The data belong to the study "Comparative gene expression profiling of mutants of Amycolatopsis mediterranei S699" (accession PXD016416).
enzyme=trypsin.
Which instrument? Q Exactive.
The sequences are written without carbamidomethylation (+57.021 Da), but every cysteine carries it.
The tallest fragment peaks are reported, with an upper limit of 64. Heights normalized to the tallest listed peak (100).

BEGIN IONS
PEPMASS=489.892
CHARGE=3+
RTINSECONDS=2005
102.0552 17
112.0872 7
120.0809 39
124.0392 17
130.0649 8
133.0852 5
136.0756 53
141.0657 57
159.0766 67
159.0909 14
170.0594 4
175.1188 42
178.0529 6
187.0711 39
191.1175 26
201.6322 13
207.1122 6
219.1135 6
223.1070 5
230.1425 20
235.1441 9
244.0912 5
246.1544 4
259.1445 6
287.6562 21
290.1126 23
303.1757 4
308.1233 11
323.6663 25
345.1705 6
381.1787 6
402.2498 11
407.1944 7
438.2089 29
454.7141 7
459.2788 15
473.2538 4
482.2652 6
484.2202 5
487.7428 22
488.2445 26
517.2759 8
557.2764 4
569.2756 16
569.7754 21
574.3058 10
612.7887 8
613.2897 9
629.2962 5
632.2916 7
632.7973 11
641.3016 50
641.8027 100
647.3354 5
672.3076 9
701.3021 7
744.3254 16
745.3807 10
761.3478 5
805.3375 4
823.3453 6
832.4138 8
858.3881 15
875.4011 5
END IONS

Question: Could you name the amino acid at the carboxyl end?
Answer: R = arginine.

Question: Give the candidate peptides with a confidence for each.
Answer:
1. GEGSYVWDDAGRR	99%

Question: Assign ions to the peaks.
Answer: a2 159.0766, imm. Y 136.0756, y11(2+) 641.3016, y1 175.1188, b2 187.0711, y7(2+) 438.2089, y8(2+) M+1 488.2445, int GSY-18 290.1126, y8(2+) 487.7428, y5(2+) 287.6562, y9(2+) M+1 569.7754, y4(2+) 230.1425, imm. E 102.0552, y9(2+) 569.2756, y4 459.2788, y7-17 858.3881, imm. W 159.0909, y11-18(2+) M+1 632.7973, int GSY 308.1233, y5 574.3058, y10(2+) M+1 613.2897, y6-17 672.3076, y10(2+) 612.7887, y11-18(2+) 632.2916, int GSYV 407.1944, imm. R-17 112.0872, y6(2+) 345.1705, parent-17(3+) 484.2202, b3 244.0912, y5-17 557.2764